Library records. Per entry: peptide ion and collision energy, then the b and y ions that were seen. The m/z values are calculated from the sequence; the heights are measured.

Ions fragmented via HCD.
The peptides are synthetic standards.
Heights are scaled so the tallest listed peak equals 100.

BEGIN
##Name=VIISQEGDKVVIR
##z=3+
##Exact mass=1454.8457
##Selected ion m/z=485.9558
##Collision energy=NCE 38
m/z|INTENSITY (%)|Annotation
175.119|81|y1
213.160|47|b2
288.203|15|y2
387.271|32|y3
393.745|7|y7^2
458.267|11|y8^2
485.764|16|b9^2
522.296|12|y9^2
565.812|100|y10^2
614.435|42|y5
622.354|41|y11^2
729.462|8|y6
786.483|74|y7
915.526|62|y8
1043.584|13|y9
1130.616|22|y10
END

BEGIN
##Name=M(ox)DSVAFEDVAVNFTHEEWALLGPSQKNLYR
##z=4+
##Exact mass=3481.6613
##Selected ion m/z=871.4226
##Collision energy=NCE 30
m/z|INTENSITY (%)|Annotation
175.119|11|y1
263.070|100|b2
338.182|4|y2
350.102|44|b3
449.170|17|b4
451.266|2|y3
503.277|28|y8^2
520.207|17|b5
531.788|37|y9^2
565.309|5|y4
588.330|14|y10^2
644.872|6|y11^2
667.276|3|b6
681.353|4|y17^3
693.404|6|y5
730.376|4|y18^3
768.390|7|y19^3
773.430|5|y13^2
801.413|9|y20^3
821.463|3|y6
858.115|12|y22^3
896.457|17|y23^3
902.473|8|y15^2
908.495|3|y7
911.345|3|b8
939.472|26|y24^3
971.003|11|y16^2
988.494|43|y25^3
1005.548|30|y8
1012.173|53|y26^3
1021.526|14|y17^2
1062.569|48|y9
1074.207|13|y28^3
1095.061|9|y18^2
1112.549|4|y29^3
1152.082|37|y19^2
1175.653|16|y10
1201.616|23|y20^2
1237.135|34|y21^2
1286.669|7|y22^2
1344.182|11|y23^2
END

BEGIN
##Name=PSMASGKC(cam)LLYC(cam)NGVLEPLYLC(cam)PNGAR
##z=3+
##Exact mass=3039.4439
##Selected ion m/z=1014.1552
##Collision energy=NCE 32
m/z|INTENSITY (%)|Annotation
175.119|8|y1
185.092|10|b2
303.178|4|y3
316.133|9|b3
387.170|8|b4
474.202|6|b5
514.273|27|y5
580.798|13|y10^2
659.318|8|b7
674.304|27|y6
770.341|16|b14^2
787.388|25|y7
819.349|6|b8
932.433|14|b9
950.451|29|y8
1045.517|15|b10
1063.535|11|y9
1160.588|100|y10
1208.580|10|b11
1289.631|24|y11
1368.611|4|b12
1402.715|30|y12
END

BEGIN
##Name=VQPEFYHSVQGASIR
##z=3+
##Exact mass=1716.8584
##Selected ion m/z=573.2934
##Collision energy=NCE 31
m/z|INTENSITY (%)|Annotation
175.119|9|y1
228.134|40|b2
288.203|2|y2
375.235|4|y3
446.272|2|y4
477.759|15|y9^2
503.294|16|y5
559.291|6|y10^2
631.352|21|y6
632.825|18|y11^2
697.347|11|y12^2
730.421|14|y7
745.873|100|y13^2
817.453|43|y8
954.512|32|y9
1117.575|11|y10
1264.643|4|y11
1393.686|2|y12
END

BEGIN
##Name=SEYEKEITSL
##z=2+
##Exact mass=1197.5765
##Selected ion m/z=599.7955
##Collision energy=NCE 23
m/z|INTENSITY (%)|Annotation
132.102|25|y1
217.082|80|b2
219.134|92|y2
320.182|28|y3
380.145|13|b3
433.266|2|y4
440.208|2|b7^2
490.732|8|b8^2
491.758|28|y8^2
509.188|10|b4
534.248|9|b9^2
556.280|1|y9^2
562.308|3|y5
637.283|3|b5
690.403|19|y6
766.325|14|b6
819.446|28|y7
879.409|48|b7
980.457|64|b8
982.509|100|y8
1067.489|24|b9
1111.552|1|y9
END

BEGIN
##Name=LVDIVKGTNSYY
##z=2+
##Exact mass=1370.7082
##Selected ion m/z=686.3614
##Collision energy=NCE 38
m/z|INTENSITY (%)|Annotation
182.081|32|y1
213.160|39|b2
328.187|100|b3
345.145|14|y2
441.271|22|b4
514.293|1|b10^2
540.339|5|b5
668.434|1|b6
725.456|2|b7
826.503|2|b8
832.384|17|y7
931.452|6|y8
940.546|2|b9
1027.578|3|b10
1044.536|1|y9
1159.563|4|y10
1258.631|1|y11
END

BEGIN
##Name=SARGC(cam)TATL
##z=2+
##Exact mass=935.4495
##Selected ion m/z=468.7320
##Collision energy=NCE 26
m/z|INTENSITY (%)|Annotation
132.102|36|y1
233.150|56|y2
317.142|11|b6^2
352.661|17|b7^2
403.185|37|b8^2
532.230|6|b5
633.277|19|b6
704.314|100|b7
805.362|54|b8
END

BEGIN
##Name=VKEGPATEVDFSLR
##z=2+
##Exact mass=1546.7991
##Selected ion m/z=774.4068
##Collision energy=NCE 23
m/z|INTENSITY (%)|Annotation
175.119|42|y1
228.171|72|b2
357.213|59|b3
522.303|68|y4
660.825|33|y12^2
724.873|76|y13^2
865.441|45|y7
1026.510|38|b10
1134.579|53|y10
1191.600|100|y11
1320.643|88|y12
END

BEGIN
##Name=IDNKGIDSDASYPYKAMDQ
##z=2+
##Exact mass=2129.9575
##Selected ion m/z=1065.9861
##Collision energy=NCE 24
m/z|INTENSITY (%)|Annotation
147.076|4|y1
229.118|1|b2
262.103|6|y2
343.161|4|b3
393.144|3|y3
464.181|6|y4
471.256|9|b4
528.278|6|b5
592.276|10|y5
641.362|12|b6
755.339|2|y6
756.389|27|b7
834.399|6|b15^2
843.421|5|b8
852.392|51|y7
869.918|15|b16^2
894.909|6|y16^2
935.438|20|b17^2
951.931|76|y17^2
958.448|14|b9
992.951|100|b18^2
1009.444|7|y18^2
1015.455|11|y8
1029.485|5|b10
1102.487|6|y9
1116.517|8|b11
1173.525|14|y10
1279.580|32|b12
1288.551|4|y11
1375.583|20|y12
1490.610|15|y13
1539.696|4|b14
1603.694|3|y14
1660.716|16|y15
1667.791|6|b15
1738.828|2|b16
END

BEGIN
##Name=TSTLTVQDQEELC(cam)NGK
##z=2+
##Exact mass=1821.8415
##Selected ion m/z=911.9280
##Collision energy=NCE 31
m/z|INTENSITY (%)|Annotation
147.113|22|y1
189.087|8|b2
204.134|20|y2
290.135|21|b3
318.177|32|y3
403.219|7|b4
478.208|75|y4
504.266|18|b5
591.292|52|y5
603.335|6|b6
720.334|37|y6
849.377|28|y7
977.436|36|y8
1092.463|88|y9
1220.521|100|y10
1319.590|67|y11
1420.637|61|y12
1533.721|5|y13
END